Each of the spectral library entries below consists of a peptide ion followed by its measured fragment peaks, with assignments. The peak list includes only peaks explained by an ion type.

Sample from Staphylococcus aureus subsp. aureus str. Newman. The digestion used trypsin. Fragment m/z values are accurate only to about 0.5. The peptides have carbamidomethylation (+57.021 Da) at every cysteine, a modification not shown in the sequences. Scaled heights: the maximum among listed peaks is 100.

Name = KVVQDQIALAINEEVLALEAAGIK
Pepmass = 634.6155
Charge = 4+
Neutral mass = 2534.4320
peak	m/z (Th)	Abund [%]	ion
1	388.18	31	y4
2	441.83	24	b8^2
3	459.22	39	y5
4	498.31	40	b9^2
5	533.78	48	b10^2
6	588.25	66	y6
7	589.26	33	y6 iso1
8	590.40	87	b11^2
9	698.57	44	b6
10	701.42	67	y7
11	735.36	70	y14^2
12	771.09	93	y15^2
13	772.65	50	y8
14	826.06	60	b15^2
15	827.32	53	y16^2
16	863.11	100	y17^2
17	882.50	62	b8 or b16^2
18	885.61	30	y9
19	918.28	36	b17^2
20	1139.00	37	b22^2
Estimated probability: 0.99

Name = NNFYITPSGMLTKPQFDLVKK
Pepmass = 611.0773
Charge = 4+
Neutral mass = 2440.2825
peak	m/z (Th)	Abund [%]	ion
1	211.97	4	b2-17
2	356.13	7	y3-18
3	376.06	12	b3
4	483.39	6	y12^3
5	502.33	10	y13^3
6	563.73	100	y15^3 or b10^2
7	593.49	17	y10-18^2
8	597.38	44	y16^3
9	602.42	31	y5 or y10^2
10	652.35	8	b5
11	659.02	28	y11^2
12	689.54	43	y18^3
13	724.58	10	y12^2
14	732.50	14	y6-17 or y19-18^3
15	738.56	46	y19^3
16	753.12	30	y13^2 or b6
17	796.65	11	y14^2
18	845.21	60	y15^2
19	895.71	24	y16^2
20	952.28	19	y17^2
Estimated probability: 0.99

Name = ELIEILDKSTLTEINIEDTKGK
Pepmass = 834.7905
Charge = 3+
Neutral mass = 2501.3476
peak	m/z (Th)	Abund [%]	ion
1	433.40	19	y4
2	670.19	27	b12-18^2
3	677.32	82	y6
4	678.33	22	y6 iso1
5	754.37	51	y20^3
6	775.13	32	y14^2
7	790.59	41	y7
8	887.67	25	y16-18^2 or y8-17
9	896.73	47	y16^2
10	904.49	92	y8
11	905.50	44	y8 iso1
12	953.30	98	y17^2
13	1009.88	71	y18^2
14	1017.65	32	y9
15	1018.76	20	y9 iso1
16	1074.43	100	y19^2
17	1121.80	21	y20-18^2
18	1124.77	19	b10-18
19	1130.93	73	y20^2
20	1146.58	28	y10
21	1247.76	26	y11
Estimated probability: 0.99